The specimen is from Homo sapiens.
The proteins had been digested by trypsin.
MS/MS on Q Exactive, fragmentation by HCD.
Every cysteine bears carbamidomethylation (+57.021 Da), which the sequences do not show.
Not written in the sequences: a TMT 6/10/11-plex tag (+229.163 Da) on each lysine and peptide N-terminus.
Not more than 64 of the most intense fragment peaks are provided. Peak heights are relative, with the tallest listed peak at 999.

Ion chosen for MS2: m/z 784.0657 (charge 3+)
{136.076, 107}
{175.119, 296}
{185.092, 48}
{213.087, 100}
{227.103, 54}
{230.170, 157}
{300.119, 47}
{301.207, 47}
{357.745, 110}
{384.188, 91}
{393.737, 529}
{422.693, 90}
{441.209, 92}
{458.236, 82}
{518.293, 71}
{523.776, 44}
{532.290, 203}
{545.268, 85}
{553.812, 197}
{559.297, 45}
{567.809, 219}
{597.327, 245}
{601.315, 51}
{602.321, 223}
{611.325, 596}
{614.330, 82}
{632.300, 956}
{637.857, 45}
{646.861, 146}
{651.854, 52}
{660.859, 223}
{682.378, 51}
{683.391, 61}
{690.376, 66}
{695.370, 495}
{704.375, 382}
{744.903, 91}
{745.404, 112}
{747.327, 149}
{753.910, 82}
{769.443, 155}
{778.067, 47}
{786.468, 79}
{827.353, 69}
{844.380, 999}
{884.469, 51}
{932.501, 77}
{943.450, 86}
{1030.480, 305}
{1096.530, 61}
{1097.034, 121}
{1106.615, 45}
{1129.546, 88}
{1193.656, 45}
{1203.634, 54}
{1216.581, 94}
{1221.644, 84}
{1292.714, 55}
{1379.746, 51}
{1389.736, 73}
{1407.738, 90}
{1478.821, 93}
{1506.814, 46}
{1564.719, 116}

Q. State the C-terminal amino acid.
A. Arginine (R).

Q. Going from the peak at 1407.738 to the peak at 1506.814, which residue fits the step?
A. The gap equals 99.076 and corresponds to valine (V), which has a residue mass of 99.068.

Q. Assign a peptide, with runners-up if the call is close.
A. ALRTDYNASVSVPDSSGPER (confidence 0.99)

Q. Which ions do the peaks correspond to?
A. 175.12 (y1), 458.24 (y4), 545.27 (y5), 632.30 (y6), 747.33 (y7), 844.38 (y8), 422.69 (y8 2+), 943.45 (y9), 1030.48 (y10), 1129.55 (y11), 1216.58 (y12), 1564.72 (y15), 301.21 (b1), 786.47 (b5), 393.74 (b5 2+), 532.29 (b7 2+), 567.81 (b8 2+), 1221.64 (b9), 611.33 (b9 2+), 660.86 (b10 2+), 1407.74 (b11), 704.38 (b11 2+), 1506.81 (b12), 753.91 (b12 2+), 384.19 (y3-NH3), 441.21 (y4-NH3), 827.35 (y8-NH3), 769.44 (b5-NH3), 932.50 (b6-NH3), 523.78 (b7-NH3 2+), 559.30 (b8-NH3 2+), 1203.63 (b9-H2O), 602.32 (b9-H2O 2+), 651.85 (b10-H2O 2+), 1389.74 (b11-H2O), 695.37 (b11-H2O 2+), 744.90 (b12-H2O 2+), 745.40 (b12-NH3 2+), 1193.66 (a9), 1379.75 (a11), 1478.82 (a12), 778.07 (parent-H2O 3+), 185.09 (internal PD-CO), 213.09 (internal PD), 227.10 (internal PE), 300.12 (internal PDS), 136.08 (Y immonium), 230.17 (cleaved tag)